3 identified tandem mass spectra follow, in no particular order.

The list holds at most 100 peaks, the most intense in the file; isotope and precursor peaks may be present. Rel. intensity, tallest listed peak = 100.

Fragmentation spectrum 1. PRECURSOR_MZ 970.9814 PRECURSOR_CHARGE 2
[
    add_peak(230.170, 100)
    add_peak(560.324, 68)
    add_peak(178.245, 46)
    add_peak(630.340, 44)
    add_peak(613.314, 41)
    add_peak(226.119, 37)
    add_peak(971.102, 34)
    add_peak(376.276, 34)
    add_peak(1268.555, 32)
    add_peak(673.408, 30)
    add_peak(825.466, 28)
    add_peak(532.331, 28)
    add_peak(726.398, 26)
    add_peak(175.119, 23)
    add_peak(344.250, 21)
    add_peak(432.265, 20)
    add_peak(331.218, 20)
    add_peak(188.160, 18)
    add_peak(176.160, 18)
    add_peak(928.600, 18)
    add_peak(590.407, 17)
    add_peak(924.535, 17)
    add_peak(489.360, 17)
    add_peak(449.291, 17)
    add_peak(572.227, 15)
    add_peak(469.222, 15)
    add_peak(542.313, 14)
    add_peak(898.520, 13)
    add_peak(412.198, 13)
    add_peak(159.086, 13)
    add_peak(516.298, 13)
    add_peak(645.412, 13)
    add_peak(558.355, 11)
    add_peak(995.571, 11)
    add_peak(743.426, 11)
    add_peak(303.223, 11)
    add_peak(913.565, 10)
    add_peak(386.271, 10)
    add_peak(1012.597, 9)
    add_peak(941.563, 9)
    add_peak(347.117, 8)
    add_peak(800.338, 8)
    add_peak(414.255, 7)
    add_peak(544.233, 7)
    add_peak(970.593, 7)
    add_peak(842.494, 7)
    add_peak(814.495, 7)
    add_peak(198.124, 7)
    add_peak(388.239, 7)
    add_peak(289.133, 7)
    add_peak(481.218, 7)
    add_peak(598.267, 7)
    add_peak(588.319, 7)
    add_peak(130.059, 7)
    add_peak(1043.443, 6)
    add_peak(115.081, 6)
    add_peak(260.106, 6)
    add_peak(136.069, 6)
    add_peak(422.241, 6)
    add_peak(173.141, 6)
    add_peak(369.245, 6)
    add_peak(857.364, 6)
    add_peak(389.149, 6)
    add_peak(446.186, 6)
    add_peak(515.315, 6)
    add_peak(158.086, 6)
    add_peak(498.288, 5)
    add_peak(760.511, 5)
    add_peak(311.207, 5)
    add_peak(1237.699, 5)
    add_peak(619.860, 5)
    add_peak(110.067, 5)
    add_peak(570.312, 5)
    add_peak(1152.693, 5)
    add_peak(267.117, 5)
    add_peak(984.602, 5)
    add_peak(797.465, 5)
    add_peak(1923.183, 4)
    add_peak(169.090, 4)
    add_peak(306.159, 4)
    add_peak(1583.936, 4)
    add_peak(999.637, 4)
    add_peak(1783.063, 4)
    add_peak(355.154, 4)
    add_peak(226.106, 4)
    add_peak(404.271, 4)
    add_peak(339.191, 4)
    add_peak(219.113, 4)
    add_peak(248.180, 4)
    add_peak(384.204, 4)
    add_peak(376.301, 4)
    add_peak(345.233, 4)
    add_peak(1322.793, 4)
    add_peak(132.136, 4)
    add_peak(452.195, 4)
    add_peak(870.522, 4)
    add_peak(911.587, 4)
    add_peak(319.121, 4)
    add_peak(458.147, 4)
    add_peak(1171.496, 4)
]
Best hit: (+229.16)-TTQIPQWC(+57.02)VEYMR
How sure: 0.99
Ions assigned: cleaved tag (230.170), b3 (560.324), y9 (1268.555), b4 (673.408), a3 (532.331), y1 (175.119), b2 (432.265), b1 (331.218), int. PQWC(+57.02) (572.227), y3 (469.222), b3-H2O (542.313), b6 (898.520), int. PQW (412.198), a4 (645.412), a1 (303.223), int. PQWC(+57.02)VE (800.338), b2-H2O (414.255), y2-NH3 (289.133), y4 (598.267), y7 (1043.443), y6 (857.364), int. C(+57.02)VE (389.149), int. WC(+57.02)V (446.186), y2 (306.159), a2 (404.271), y3-NH3 (452.195), a6 (870.522), y8 (1171.496)

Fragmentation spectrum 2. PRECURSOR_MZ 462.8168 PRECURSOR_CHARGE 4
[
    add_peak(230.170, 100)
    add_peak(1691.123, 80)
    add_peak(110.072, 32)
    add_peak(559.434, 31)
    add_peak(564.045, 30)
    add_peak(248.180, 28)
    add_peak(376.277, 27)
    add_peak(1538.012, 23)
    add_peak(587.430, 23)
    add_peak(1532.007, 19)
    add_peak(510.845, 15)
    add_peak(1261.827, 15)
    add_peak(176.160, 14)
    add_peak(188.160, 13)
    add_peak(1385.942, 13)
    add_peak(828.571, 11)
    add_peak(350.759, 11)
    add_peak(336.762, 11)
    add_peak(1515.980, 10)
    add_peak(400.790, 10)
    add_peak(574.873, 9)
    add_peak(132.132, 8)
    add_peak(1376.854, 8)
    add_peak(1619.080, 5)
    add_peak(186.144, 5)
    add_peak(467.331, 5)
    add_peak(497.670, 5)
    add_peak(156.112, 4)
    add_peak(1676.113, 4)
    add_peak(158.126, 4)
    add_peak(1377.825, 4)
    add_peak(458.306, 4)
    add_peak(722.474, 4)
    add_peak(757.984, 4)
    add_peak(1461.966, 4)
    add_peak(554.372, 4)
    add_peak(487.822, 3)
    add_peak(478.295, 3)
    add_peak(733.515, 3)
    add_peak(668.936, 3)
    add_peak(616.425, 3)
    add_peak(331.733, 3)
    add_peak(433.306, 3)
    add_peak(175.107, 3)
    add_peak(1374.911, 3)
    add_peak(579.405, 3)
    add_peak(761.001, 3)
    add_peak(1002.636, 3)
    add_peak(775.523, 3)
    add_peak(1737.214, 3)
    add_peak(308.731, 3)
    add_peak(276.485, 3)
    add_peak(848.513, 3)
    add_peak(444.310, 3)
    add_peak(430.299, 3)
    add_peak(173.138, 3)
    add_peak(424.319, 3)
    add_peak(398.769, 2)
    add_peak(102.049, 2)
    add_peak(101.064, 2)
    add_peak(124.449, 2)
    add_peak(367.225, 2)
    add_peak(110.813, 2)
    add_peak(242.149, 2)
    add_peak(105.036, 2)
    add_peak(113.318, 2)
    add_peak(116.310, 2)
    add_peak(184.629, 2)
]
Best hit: (+229.16)-K(+229.16)LQSSLK(+229.16)K(+229.16)
How sure: 0.99
Ions assigned: cleaved tag (230.170), a1 (559.434), y1 (376.277), b1 (587.430), y5++ (510.845), y7 (1261.827), b3 (828.571), b2++ (350.759), y6++ (574.873), y4++ (467.331), b4++ (458.306), b5 (1002.636)

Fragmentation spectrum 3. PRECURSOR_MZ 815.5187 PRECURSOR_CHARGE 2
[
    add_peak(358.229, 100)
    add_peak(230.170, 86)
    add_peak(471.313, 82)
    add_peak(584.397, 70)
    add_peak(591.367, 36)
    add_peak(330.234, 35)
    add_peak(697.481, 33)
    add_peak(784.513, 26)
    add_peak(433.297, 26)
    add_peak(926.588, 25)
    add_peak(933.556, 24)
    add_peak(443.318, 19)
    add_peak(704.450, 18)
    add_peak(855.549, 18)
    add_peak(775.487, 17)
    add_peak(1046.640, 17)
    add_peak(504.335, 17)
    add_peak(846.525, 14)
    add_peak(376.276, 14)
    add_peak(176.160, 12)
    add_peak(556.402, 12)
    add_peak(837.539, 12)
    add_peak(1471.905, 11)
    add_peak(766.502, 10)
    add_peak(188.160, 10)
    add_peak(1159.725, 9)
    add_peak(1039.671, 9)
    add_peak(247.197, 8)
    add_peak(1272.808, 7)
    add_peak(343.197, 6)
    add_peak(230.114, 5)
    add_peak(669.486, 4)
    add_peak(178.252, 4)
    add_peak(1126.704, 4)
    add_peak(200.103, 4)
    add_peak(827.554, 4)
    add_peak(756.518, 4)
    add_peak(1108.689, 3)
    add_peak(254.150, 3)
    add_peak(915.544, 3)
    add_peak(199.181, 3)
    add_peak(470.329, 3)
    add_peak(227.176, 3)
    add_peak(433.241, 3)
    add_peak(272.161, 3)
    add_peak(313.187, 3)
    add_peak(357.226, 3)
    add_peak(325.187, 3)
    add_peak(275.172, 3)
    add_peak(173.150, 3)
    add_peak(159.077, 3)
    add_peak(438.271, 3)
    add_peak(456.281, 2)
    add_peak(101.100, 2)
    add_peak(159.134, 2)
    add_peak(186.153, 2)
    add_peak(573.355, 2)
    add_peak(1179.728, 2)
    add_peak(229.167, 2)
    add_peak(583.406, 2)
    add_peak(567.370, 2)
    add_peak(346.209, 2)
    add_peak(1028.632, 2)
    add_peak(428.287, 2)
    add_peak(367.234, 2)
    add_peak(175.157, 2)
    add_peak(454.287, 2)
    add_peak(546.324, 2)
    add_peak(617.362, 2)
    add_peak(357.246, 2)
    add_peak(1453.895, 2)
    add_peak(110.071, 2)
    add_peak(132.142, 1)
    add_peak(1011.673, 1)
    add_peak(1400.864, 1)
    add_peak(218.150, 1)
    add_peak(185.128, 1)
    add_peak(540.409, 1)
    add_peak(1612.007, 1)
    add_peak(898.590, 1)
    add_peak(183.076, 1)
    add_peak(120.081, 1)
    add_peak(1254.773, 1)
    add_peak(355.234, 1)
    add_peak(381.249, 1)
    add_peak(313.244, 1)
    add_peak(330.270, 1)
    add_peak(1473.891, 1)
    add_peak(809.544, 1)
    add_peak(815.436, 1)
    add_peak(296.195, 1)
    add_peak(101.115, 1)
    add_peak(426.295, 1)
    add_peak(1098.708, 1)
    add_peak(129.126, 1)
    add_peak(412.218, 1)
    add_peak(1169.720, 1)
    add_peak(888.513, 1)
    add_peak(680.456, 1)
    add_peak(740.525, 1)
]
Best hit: (+229.16)-QLLLSAALSAGK(+229.16)
How sure: 0.99
Ions assigned: b1 (358.229), cleaved tag (230.170), b2 (471.313), b3 (584.397), y4 (591.367), a1 (330.234), b4 (697.481), b5 (784.513), y2 (433.297), b7 (926.588), y8 (933.556), a2 (443.318), y5 (704.450), b6 (855.549), y6 (775.487), y9 (1046.640), y3 (504.335), y7 (846.525), y1 (376.276), a3 (556.402), b6-H2O (837.539), b5-H2O (766.502), y10 (1159.725), b8 (1039.671), y11 (1272.808), int. LSAA (343.197), int. SAA (230.114), a4 (669.486), b9 (1126.704), a6 (827.554), a5 (756.518), b9-H2O (1108.689), int. LSA-H2O (254.150), y8-H2O (915.544), int. LL-CO (199.181), int. LL (227.176), int. LSA (272.161), int. SA (159.077), y4-H2O (573.355), b10-H2O (1179.728), b3-NH3 (567.370), y9-H2O (1028.632), b2-NH3 (454.287), a8 (1011.673), int. AL (185.128), a7 (898.590), b11 (1254.773), a9 (1098.708), reporter ion (129.126), b4-NH3 (680.456)

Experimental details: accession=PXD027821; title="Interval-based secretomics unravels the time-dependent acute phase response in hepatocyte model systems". Species sampled: Homo sapiens. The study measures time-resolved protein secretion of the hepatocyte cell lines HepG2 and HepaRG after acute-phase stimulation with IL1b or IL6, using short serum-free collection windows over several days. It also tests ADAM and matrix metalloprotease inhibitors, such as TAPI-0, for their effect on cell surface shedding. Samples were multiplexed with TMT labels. The protein sample was treated with trypsin for digestion. Acquisition was done on Q Exactive.